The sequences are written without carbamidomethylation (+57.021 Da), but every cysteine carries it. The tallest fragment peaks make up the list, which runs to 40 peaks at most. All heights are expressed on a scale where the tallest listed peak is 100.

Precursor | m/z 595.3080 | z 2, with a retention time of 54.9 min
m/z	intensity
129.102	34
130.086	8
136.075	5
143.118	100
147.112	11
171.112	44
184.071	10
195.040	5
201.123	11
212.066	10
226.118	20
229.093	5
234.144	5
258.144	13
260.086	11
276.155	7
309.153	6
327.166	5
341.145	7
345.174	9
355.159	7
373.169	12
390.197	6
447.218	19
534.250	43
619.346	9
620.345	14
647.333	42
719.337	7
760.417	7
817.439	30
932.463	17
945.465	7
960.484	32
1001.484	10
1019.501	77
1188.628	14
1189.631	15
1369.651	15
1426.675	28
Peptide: AVSDGLLSGNEK
ID confidence: almost certain
Precursor error: +2.4 ppm
Backbone bonds with an ion: 10 of 11
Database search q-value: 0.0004
From protein: Keratin, type I cytoskeletal 19 (Krt19, P19001)
Protein positions: 73-84
Measured neutral mass: 1188.601 Da
Residues the ladder does not order: A1-V2
Fragment assignments: 129.102 is y1-H2O, 130.086 is y1-NH3, 143.118 is a2, 147.112 is y1, 171.112 is b2, 201.123 is LS internal, 258.144 is b3, 260.086 is SDG internal, 276.155 is y2, 345.174 is a4, 355.159 is b4-H2O, 373.169 is b4, 390.197 is y3, 447.218 is y4, 534.250 is y5, 647.333 is y6, 760.417 is y7, 817.439 is y8, 932.463 is y9, 1001.484 is y10-H2O, 1019.501 is y10

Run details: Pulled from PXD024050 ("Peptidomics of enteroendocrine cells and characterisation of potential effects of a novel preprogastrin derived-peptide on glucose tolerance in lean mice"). Organism(s): Mus musculus. No protease digestion was performed before the peptides were measured. The peptides were measured on Q Exactive.